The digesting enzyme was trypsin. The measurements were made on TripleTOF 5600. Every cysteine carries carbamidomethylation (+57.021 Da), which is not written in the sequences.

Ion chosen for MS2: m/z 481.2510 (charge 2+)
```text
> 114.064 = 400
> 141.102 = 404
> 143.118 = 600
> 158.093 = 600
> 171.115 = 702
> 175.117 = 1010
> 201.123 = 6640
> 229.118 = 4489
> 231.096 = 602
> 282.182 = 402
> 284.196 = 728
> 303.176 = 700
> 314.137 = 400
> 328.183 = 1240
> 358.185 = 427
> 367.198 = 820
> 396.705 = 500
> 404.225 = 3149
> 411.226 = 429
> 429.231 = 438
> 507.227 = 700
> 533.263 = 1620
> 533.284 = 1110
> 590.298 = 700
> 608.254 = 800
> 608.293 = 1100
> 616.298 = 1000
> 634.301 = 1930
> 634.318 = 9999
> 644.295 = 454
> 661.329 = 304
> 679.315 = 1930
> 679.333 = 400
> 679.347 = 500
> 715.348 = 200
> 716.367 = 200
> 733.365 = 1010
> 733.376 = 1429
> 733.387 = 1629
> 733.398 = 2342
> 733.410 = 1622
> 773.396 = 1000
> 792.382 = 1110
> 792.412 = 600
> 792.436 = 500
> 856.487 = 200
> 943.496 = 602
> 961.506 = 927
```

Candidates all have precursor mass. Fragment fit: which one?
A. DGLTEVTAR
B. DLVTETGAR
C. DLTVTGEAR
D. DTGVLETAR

Choose B, DLVTETGAR. Ion matches (b and y): 1 for A, 10 for B, 6 for C and 1 for D.

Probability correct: 99%
Annotation: 158.093: y1-17; 175.117: y1; 201.123: a2; 229.118: b2; 231.096: internal-TE; 303.176: y3; 328.183: b3; 358.185: y7-18^2+; 367.198: y7^2+; 404.225: y4; 411.226: b4-18; 429.231: b4; 533.263: y5; 616.298: y6-18; 634.318: y6; 716.367: y7-17; 733.387: y7